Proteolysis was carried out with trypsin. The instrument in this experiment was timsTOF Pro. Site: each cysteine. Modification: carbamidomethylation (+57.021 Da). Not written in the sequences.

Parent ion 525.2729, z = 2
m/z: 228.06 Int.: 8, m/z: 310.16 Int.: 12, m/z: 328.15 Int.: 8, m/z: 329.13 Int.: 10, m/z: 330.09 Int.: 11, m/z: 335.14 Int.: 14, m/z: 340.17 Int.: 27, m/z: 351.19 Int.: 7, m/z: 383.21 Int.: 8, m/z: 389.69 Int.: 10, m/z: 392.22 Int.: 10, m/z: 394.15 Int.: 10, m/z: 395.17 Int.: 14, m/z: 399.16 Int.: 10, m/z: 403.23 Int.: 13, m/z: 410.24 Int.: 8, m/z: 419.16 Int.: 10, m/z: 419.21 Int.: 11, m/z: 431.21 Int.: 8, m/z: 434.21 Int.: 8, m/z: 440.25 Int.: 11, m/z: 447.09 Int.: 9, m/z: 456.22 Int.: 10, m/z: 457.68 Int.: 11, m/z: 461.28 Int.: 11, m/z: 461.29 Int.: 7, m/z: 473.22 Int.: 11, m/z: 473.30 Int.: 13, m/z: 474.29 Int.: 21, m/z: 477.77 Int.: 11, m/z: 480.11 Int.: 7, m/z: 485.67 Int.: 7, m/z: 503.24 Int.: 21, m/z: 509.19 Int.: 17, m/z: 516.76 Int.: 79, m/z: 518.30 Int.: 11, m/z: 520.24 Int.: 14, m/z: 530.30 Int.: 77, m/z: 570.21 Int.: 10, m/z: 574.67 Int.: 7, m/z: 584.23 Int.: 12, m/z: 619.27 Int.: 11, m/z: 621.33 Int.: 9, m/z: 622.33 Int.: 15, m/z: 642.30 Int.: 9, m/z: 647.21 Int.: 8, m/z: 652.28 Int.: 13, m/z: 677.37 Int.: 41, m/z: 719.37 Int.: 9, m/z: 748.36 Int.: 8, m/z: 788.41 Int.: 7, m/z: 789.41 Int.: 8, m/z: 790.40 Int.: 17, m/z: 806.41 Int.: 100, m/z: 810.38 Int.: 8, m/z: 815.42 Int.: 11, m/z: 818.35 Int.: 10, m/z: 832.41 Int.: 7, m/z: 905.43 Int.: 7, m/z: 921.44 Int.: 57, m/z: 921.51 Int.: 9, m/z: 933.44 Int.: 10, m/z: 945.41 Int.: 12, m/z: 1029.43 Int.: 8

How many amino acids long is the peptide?
9 residues long.

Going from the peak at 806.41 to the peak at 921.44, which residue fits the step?
It works out to 115.03, which fits aspartate (D) (residue mass 115.03).

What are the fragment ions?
[(530.30, "y5"), (677.37, "y6"), (806.41, "y7"), (921.44, "y8"), (520.24, "b4"), (788.41, "y7-H2O"), (516.76, "precursor-NH3++")]

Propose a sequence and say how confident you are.
1. KDEFGVAQR | high